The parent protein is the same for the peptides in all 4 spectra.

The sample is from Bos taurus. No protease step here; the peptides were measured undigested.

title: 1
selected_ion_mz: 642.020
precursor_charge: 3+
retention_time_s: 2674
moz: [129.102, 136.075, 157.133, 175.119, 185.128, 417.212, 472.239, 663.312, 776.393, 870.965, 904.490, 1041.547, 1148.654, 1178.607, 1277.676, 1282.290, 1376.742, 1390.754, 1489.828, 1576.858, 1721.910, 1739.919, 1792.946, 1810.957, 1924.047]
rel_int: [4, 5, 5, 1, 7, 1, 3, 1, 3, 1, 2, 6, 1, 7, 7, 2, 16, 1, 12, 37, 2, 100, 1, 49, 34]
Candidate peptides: {"IAYSIVVHHKIEMLDR": 0.99}
Assigned peaks: y1 = 175.119, y5 = 663.312, y6 = 776.393, y7 = 904.490, y8 = 1041.547, y9 = 1178.607, y10 = 1277.676, y11 = 1376.742, y12 = 1489.828, y13 = 1576.858, y14 = 1739.919, y15 = 1810.957, b2 = 185.128, b10 = 1148.654, y14-18 = 1721.910, y15-18 = 1792.946, b4-18 = 417.212, a2 = 157.133, p = 1924.047, imm Y = 136.075

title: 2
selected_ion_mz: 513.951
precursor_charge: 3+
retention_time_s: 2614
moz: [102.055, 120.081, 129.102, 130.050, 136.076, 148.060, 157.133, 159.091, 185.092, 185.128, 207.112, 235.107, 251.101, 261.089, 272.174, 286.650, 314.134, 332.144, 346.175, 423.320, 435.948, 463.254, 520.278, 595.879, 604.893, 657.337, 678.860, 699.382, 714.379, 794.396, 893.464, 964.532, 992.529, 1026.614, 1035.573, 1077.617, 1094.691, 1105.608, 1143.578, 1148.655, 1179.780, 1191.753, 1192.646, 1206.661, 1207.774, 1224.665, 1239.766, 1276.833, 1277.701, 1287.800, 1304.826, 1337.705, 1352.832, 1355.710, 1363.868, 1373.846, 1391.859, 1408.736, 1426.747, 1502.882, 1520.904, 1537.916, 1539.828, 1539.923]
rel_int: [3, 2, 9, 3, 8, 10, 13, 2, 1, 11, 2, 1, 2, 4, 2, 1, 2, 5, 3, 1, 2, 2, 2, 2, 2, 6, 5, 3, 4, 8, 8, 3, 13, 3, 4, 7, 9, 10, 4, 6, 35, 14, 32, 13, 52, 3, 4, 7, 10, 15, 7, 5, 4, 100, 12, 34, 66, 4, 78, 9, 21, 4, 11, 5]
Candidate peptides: {"IAYSIVVHHKIEM": 0.99}
Assigned peaks: y4 = 520.278, y5 = 657.337, y6 = 794.396, y7 = 893.464, y8 = 992.529, y9 = 1105.608, y10 = 1192.646, y11 = 1355.710, y12 = 1426.747, b2 = 185.128, b10 = 1148.655, y2-18 = 261.089, y11-18 = 1337.705, y12-18 = 1408.736, a2 = 157.133, p = 1539.828, internal AY-28 = 207.112, internal AY = 235.107, internal YS = 251.101, internal YSIV = 463.254, imm E = 102.055, imm Y = 136.076

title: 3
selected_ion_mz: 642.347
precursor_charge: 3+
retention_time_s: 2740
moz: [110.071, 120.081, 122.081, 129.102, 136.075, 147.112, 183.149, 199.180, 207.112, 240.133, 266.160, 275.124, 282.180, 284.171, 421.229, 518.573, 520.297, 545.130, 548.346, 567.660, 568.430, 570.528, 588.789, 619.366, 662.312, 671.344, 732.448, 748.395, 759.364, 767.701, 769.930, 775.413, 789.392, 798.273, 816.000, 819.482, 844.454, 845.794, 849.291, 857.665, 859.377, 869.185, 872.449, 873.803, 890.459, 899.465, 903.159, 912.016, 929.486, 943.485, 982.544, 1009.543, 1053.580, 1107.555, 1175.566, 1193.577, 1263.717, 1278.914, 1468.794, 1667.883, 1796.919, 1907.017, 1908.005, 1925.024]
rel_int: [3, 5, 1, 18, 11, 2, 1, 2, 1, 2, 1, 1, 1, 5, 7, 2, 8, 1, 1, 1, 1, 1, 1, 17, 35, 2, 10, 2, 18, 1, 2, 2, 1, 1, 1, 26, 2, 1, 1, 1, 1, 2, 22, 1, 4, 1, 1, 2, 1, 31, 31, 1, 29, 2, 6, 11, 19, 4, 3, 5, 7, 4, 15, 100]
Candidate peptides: {"KEEAGFPIAYSIVVHHK": 0.99}
Assigned peaks: y1 = 147.112, y2 = 284.171, y3 = 421.229, y4 = 520.297, y5 = 619.366, y6 = 732.448, y7 = 819.482, y8 = 982.544, y9 = 1053.580, y11 = 1263.717, y14^2+ = 769.930, y15 = 1667.883, y16 = 1796.919, b6 = 662.312, b7 = 759.364, b8 = 872.449, b9 = 943.485, b11 = 1193.577, y1-18 = 129.102, y2-18 = 266.160, y16-17^2+ = 890.459, b2-18 = 240.133, b11-18 = 1175.566, a8 = 844.454, p = 1925.024, internal HH = 275.124, internal PIA = 282.180, imm H = 110.071, imm F = 120.081, imm Y = 136.075

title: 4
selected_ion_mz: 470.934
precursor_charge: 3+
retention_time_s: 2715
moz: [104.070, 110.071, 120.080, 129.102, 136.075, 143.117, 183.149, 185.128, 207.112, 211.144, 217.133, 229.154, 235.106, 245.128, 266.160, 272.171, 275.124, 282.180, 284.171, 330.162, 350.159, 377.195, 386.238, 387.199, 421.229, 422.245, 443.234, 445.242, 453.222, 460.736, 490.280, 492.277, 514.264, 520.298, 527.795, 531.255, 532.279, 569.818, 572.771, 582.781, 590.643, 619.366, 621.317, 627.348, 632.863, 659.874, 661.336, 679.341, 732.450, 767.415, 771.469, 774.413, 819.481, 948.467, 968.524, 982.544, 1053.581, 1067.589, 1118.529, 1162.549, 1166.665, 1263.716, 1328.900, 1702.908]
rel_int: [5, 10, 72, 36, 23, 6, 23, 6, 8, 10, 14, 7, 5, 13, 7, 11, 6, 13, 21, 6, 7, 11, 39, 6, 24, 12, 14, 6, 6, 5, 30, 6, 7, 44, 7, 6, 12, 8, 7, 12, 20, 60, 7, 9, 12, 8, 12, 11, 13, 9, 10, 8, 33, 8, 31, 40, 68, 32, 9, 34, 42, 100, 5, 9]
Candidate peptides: {"FPIAYSIVVHHK": 0.99}
Assigned peaks: y2 = 284.171, y3 = 421.229, y4 = 520.298, y5 = 619.366, y6 = 732.450, y7 = 819.481, y8 = 982.544, y9 = 1053.581, y10 = 1166.665, y11 = 1263.716, b2 = 245.128, b6 = 679.341, y1-18 = 129.102, y2-18 = 266.160, b6-18 = 661.336, b7-18 = 774.413, a2 = 217.133, internal PI-28 = 183.149, internal IA = 185.128, internal AY-28 = 207.112, internal PI = 211.144, internal AY = 235.106, internal HH = 275.124, internal PIA = 282.180, internal PIAY = 445.242, internal PIAYS = 532.279, imm H = 110.071, imm F = 120.080, imm Y = 136.075
Likely also present: KPMSQMRMATPMLMRA, charge 4, m/z 470.74; its peaks: y3 = 377.195, y4 = 490.280, y5 = 621.317, b10 = 1162.549

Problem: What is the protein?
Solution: Beta-1,3-galactosyl-O-glycosyl-glycoprotein beta-1,6-N-acetylglucosaminyltransferase (GCNT1, Q92180).

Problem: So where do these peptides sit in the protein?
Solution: KEEAGFPIAYSIVVHHK (116-132), FPIAYSIVVHHK (121-132), IAYSIVVHHKIEM (123-135), IAYSIVVHHKIEMLDR (123-138).

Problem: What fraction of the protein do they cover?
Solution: 23 out of 427 residues (5%).